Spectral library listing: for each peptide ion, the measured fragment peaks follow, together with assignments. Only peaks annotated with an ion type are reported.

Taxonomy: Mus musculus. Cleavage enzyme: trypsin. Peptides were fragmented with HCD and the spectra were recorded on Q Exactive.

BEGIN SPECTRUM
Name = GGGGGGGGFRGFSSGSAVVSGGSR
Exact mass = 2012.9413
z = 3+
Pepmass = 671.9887
m/e;rel_int;assignment
120.081;164;Imm-F
144.077;469;a3
175.119;198;y1
201.099;278;a4
229.094;423;b4
240.134;116;internal-SAV-18
258.144;132;internal-SAV
286.115;132;b5
376.195;271;y4
463.227;693;y5
562.296;815;y6
632.776;157;b16-18^2
661.364;330;y7
732.397;155;y8
876.448;101;y10
893.436;999;y20^2
921.947;297;y21^2
END SPECTRUM
Certainty: 0.99